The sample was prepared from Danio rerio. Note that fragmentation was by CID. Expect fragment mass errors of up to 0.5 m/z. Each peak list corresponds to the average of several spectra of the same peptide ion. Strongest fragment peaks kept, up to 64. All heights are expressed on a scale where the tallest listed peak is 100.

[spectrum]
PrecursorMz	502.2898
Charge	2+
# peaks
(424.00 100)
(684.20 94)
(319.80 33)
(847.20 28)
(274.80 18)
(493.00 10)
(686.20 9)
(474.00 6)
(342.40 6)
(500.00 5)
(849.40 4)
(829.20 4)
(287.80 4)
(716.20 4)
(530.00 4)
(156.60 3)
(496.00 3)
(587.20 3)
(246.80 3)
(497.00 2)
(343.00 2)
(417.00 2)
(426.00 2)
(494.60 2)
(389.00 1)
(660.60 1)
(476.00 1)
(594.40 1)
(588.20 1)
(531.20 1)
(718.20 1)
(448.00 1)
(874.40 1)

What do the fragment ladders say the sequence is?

The precursor's neutral mass is 1002.565 Da, given m/z 502.2898 and charge 2+.

The y series is read from the C-terminus and starts from water plus a proton (19.018):
y2 287.80: +268.78 = a mass that would fit L/I + R
y3 474.00: +186.20 = W
y4 587.20: +113.20 = L/I
y5 684.20: +97.00 = P
y6 847.20: +163.00 = Y
Gap between the last y ion and the whole peptide (MH+): 156.37 = a mass that would fit R, or G + V

b ions, from the N-terminus, starting at a proton (1.007):
b ion 319.80: +318.79 = a mass that would fit R + Y
b ion 417.00: +97.20 = P
b ion 530.00: +113.00 = L/I
b ion 716.20: +186.20 = W
b ion 829.20: +113.00 = L/I
Final b -> MH+ less water: 156.36 = R

Sequence with mass gaps: <156.37>YPLWLR. Read L as L or I.

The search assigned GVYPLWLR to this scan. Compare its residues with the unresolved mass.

- GV: calculated 156.090, observed 156.37
Peptide mass: 1002.565 Da (calculated).

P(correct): 0.99
Fragment matches: 287.80 -> y_2+ | 474.00 -> y_3+ | 587.20 -> y_4+ | 684.20 -> y_5+ | 342.40 -> y_5++ | 847.20 -> y_6+ | 424.00 -> y_6++ | 319.80 -> b_3+ | 417.00 -> b_4+ | 530.00 -> b_5+ | 716.20 -> b_6+ | 829.20 -> b_7+ | 493.00 -> precursor-H2O++ | 588.20 -> y_4+ isotope